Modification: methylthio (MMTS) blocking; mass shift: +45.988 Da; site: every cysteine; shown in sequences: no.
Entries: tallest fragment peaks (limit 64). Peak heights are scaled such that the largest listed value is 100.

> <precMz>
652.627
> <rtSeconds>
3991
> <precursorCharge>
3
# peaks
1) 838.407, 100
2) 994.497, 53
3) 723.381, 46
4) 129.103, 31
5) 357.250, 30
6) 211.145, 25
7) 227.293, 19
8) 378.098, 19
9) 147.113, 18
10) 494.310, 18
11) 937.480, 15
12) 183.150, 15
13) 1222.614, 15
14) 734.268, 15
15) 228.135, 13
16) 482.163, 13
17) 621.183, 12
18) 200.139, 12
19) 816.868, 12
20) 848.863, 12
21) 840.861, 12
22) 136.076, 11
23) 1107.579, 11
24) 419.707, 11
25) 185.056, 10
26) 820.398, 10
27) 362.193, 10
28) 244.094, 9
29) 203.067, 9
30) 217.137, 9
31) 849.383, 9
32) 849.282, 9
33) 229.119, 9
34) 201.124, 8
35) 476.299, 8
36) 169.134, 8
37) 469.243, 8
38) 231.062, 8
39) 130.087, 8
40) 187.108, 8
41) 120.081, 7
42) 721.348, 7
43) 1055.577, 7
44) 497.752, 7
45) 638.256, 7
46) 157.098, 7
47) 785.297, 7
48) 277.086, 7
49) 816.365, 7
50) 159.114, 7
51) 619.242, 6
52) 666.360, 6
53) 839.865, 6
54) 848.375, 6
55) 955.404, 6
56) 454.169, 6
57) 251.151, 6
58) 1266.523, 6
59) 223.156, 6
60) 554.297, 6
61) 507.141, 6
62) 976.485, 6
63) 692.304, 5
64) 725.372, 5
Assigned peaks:
m/z 147.113: y1 +K
m/z 357.250: y3 +PL
m/z 494.310: y4 +H
m/z 666.360: y6 +GD
m/z 723.381: y7 +G
m/z 362.193: y7++
m/z 838.407: y8 +D
m/z 419.707: y8++
m/z 937.480: y9 +V
m/z 469.243: y9++
m/z 994.497: y10 +G
m/z 497.752: y10++
m/z 1107.579: y11 +L
m/z 554.297: y11++
m/z 1222.614: y12 +D
m/z 725.372: y14++ +NL
m/z 231.062: b2 +DD
m/z 378.098: b3 +M[+15.9949]
m/z 507.141: b4 +E
m/z 621.183: b5 +N
m/z 734.268: b6 +L
m/z 129.103: y1-H2O
m/z 130.087: y1-NH3
m/z 476.299: y4-H2O
m/z 820.398: y8-H2O
m/z 976.485: y10-H2O
m/z 785.297: b7-CH4SO
m/z 955.404: b9-CH4SO
m/z 203.067: a2
m/z 157.098: internal GV
m/z 183.150: internal PL-CO
m/z 200.139: internal NL-CO
m/z 201.124: internal LD-CO
m/z 211.145: internal PL
m/z 228.135: internal NL
m/z 229.119: internal LD
m/z 244.094: internal EN
m/z 277.086: internal M[+15.9949]E
What it could be:
1) DDM[+15.9949]ENLDLGVDGGDHPLK [firm]
Mods: oxidation on M3
Chemical formula: C80H126N22O33S
Share of listed intensity explained: 73%
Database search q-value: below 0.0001
Protein: Sorting nexin 2A (SNX2A, Q8L5Z7)
Residues: 20-37
Species: Arabidopsis thaliana
Residues the ladder does not order: G13-D14, P16-L17

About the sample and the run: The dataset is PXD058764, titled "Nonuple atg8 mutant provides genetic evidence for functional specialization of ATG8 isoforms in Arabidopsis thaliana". The biological source of the sample is Arabidopsis thaliana. Digestion of the proteins employed trypsin. Instrument: Orbitrap Exploris 480 (fragmentation by HCD).